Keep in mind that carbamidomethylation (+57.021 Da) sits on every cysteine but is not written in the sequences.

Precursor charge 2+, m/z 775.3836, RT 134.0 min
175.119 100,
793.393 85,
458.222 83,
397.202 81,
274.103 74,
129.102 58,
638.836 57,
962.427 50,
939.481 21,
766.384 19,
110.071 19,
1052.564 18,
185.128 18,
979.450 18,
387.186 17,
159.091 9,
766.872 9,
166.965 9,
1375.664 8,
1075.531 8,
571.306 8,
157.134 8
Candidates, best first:
1) SGELAIADEFGRER: 0.90
Molecular formula: C65H104N20O24
Error: -0.4 ppm
Matched intensity: 71%
Cleavages seen: 6 of 13
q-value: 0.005
Species: Pseudomonas putida
Fragment matches: int. LA-CO (157.134), y1 (175.119), int. LA (185.128), b3 (274.103), b4 (387.186), b5 (458.222), b6 (571.306), y11^2 (638.836), precursor-H2O^2 (766.384), precursor-NH3^2 (766.872), y6 (793.393), y8-NH3 (962.427), y8 (979.450), b13 (1375.664)

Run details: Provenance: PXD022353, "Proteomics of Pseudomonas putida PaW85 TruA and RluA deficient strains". The sample was prepared from Pseudomonas putida KT2440. Conditions of this sample: strain: PaW85 (KT2440 isogenic); material: whole cells; genotype: wild type; medium: M9 glucose + casamino acids; time: mid-log phase. Proteins were subjected to digestion with trypsin. Run on LTQ Orbitrap XL.